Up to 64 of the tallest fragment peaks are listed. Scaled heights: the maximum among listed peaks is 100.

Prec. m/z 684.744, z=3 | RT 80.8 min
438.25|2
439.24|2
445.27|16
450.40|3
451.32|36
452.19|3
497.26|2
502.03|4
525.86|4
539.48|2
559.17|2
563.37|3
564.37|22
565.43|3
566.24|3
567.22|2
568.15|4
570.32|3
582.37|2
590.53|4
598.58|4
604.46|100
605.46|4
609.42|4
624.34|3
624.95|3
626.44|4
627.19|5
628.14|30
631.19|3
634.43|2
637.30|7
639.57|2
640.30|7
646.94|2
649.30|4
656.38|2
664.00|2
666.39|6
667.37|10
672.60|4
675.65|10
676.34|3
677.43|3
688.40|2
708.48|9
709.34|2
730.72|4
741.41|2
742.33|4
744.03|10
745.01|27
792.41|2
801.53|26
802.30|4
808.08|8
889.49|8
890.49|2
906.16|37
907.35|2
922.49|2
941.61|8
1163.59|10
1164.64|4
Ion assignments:
y(13)+++	604.46
y(13)++	906.16
y(1)+	451.32
y(14)+++	628.14
b(14)++	745.01
b(15)++	801.53
y(2)+	564.37
y(5)++	445.27
y(10)++	744.03
b(11)+	1163.59
y(9)++	708.48
y(5)+	889.49
y(11)++	808.08
y(14)++	941.61
b(7)+	637.30
b(11)+ 13C	1164.64
b(10)++	525.86
y(7)++	570.32
y(2)+ 13C	565.43
y(3)+	677.43
y(1)+ 13C	452.19
y(4)+	792.41
b(11)++	582.37
b(5)+	438.25
y(5)+ 13C	890.49
Best candidate: GLAPVQAYLHIPDIIK[TMTpro] (very strong, 99%)
Molecular formula: C91[13C]7H159N21[15N]2O24; Calculated monoisotopic mass: 2051.2104 Da; Share of listed intensity explained: 74%; Cleavages seen: 12 of 15; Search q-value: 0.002; Organism: Homo sapiens; Stretches of unproven order: G1-L2, P4-V5, Y8-L9

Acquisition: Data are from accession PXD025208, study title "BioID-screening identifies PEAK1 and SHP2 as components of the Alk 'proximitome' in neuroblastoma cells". The sample was obtained from Homo sapiens. Conditions of this sample: strain: neuroblastoma cell line expressing inducible ALK-BirA*; material: cells; extract: streptavidin pull-down of biotinylated proteins. Digested with trypsin. Precursors were fragmented using CID; instrument: Orbitrap Fusion Lumos. Expect fragment mass errors of up to 0.5 m/z.